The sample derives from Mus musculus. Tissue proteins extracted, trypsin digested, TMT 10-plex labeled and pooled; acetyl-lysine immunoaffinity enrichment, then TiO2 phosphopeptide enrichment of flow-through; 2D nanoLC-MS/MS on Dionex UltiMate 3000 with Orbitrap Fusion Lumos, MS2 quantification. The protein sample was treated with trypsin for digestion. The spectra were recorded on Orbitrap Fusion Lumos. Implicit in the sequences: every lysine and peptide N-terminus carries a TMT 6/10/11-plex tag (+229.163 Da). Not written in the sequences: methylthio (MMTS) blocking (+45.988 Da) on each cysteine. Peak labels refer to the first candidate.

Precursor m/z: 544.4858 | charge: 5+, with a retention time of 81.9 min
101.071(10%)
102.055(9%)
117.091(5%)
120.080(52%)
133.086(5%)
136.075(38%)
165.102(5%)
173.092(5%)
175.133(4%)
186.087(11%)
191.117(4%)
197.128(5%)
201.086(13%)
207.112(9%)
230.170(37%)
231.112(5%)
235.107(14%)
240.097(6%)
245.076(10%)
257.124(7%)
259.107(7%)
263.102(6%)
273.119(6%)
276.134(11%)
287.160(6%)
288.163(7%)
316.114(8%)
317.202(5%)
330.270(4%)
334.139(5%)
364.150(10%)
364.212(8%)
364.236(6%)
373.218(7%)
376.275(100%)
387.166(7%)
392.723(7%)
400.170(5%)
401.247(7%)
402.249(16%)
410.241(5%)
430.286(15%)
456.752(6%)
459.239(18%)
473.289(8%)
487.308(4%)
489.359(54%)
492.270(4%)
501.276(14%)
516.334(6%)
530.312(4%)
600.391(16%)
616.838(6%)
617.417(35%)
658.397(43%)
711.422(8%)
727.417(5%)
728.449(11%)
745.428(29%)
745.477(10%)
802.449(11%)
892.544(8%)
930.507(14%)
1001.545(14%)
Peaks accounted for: y(1) = 376.28, y(2) = 489.36, y(3) = 617.42, y(4) = 745.48, y(5) = 892.54, b(1) = 317.20, b(2) = 430.29, b(4) = 658.40, b(5) = 745.43, b(6) = 802.45, b(7) = 930.51, b(8) = 1001.55, y(3)-17 = 600.39, y(4)-17 = 728.45, b(5)-18 = 727.42, int(EA-28) = 173.09, int(GQ) = 186.09, int(EA) = 201.09, int(AY-28) = 207.11, int(AY) = 235.11, int(DE) = 245.08, int(QQ) = 257.12, int(FD) = 263.10, int(SGQ) = 273.12, int(FQ) = 276.13, int(DEA) = 316.11, int(AFD) = 334.14, int(EAY) = 364.15, imm. Q = 101.07, imm. E = 102.06, imm. F = 120.08, imm. Y = 136.08, whole tag = 230.17
Leading candidate: SLDLSGQAFDEAYAEFQQLK (confident)
PTMs: only the fixed ones; Formula: C117[13C]8H190N26[15N]2O39; Precursor mass error: -1.0 ppm; Explained intensity: 75%; Backbone bonds with an ion: 12 of 19; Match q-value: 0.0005; Protein: Myomesin 2 (Myom2, Q14BI5); Residues: 1315-1334; Order not fixed by the main ion series: D3-L4, F9-E15